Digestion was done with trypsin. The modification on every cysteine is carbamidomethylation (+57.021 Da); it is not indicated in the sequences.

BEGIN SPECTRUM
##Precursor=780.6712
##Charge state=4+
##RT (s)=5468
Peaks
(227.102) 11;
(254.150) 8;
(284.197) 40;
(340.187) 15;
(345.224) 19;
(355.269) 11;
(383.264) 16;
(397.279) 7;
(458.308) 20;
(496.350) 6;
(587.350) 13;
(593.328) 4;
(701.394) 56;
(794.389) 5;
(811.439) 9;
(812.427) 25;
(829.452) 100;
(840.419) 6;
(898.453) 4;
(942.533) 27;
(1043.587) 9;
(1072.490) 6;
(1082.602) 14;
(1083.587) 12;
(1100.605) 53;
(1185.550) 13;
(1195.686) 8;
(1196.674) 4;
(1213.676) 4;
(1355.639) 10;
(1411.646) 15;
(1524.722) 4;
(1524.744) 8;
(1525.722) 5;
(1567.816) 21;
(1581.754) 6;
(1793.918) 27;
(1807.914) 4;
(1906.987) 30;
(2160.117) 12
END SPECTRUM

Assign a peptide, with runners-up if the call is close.
1. VLAVLYDGGKHGEEVPELLGTIQNELGIR - confident

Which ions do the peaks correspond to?
227.102 is internal PE, 284.197 is b3, 340.187 is internal PEL, 345.224 is y3, 355.269 is a4, 383.264 is b4, 397.279 is internal LAVL, 458.308 is y4, 496.350 is b5, 587.350 is y5, 701.394 is y6, 811.439 is y7-H2O, 812.427 is y7-NH3, 829.452 is y7, 942.533 is y8, 1043.587 is y9, 1082.602 is y10-H2O, 1083.587 is y10-NH3, 1100.605 is y10, 1195.686 is y11-H2O, 1567.816 is b15, 1793.918 is b17, 1906.987 is b18, 2160.117 is b21-H2O

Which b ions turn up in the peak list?
b3, b4, b5, b15, b17 and b18.

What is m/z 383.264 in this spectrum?
Ion b4 is the peak at m/z 383.264: the first 4 residues (VLAV), charge 1+.

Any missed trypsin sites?
1 found, after K10.